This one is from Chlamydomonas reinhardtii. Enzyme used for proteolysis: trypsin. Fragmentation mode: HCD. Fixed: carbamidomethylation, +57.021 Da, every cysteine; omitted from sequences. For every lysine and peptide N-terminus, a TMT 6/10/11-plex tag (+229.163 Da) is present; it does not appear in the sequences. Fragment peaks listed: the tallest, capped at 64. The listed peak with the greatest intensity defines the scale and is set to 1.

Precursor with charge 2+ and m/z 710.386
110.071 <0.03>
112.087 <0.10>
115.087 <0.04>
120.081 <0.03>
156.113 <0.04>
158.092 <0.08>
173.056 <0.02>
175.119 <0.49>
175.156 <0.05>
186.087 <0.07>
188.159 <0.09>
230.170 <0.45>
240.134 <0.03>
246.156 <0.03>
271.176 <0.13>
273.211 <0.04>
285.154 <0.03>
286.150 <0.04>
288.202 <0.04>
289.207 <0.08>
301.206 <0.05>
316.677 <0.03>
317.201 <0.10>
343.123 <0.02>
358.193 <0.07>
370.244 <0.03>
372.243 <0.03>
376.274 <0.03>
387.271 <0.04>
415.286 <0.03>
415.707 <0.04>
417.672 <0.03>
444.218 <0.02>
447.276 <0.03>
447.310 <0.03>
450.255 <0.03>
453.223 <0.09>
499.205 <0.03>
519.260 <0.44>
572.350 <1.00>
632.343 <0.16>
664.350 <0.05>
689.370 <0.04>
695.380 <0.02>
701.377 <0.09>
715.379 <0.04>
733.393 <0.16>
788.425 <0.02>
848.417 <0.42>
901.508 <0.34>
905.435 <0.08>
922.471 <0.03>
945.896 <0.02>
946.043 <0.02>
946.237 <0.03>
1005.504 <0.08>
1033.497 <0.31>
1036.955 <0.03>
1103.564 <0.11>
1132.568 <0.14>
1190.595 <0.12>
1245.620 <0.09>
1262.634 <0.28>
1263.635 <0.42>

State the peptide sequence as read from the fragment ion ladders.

With m/z 710.386 and charge 2+, the precursor has a neutral mass of 1418.757 Da.

Stepping through the y ions from the C-terminus, beginning from water plus a proton (19.018):
y1 175.119: +156.101 = R
y2 288.202: +113.083 = L/I
y3 387.271: +99.069 = V
y5 572.350: +185.079 = a gap consistent with A + N, or G + Q
y7 788.425: +216.075 = a gap consistent with D + T, or E + S
y8 901.508: +113.083 = L/I
y10 1103.564: +202.056 = a gap consistent with D + S
Last y -> MH+ (whole peptide): 316.20 = S with the terminal +229.16

The b series goes from the N-terminus, and its starting value is a proton (1.007):
b1 317.201: +316.194 = S with the terminal +229.16
b3 519.260: +202.059 = a gap consistent with A + M, or D + S
b4 632.343: +113.083 = L/I
b5 733.393: +101.050 = T
b6 848.417: +115.024 = D
b7 905.435: +57.018 = G
b8 1033.497: +128.062 = Q
b9 1132.568: +99.071 = V
Delta mass, final b ion to full peptide (MH+ minus water): 269.19 = a gap consistent with L/I + R

Putting the steps together: S{202.059}LTDGQVLR. This is not a full sequence. Any L could be I.

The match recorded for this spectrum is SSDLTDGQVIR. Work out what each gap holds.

202.059 = SD (calculated 202.059)
Its calculated mass is 1418.757 Da, and the precursor gives 1418.757.

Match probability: 99%
Peak identities:
immonium R-NH3	112.087
y1-NH3	158.092
int(DG)	173.056
y1	175.119
int(GQ)	186.087
tag ion	230.170
y2-NH3	271.176
int(GQV)	285.154
y2	288.202
a1	289.207
b1	317.201
y3-NH3	370.244
y3	387.271
b3	519.260
y5	572.350
b4	632.343
parent-H2O^2	701.377
b5-H2O	715.379
b5	733.393
y7	788.425
b6	848.417
y8	901.508
b7	905.435
a8	1005.504
b8	1033.497
y10	1103.564
b9	1132.568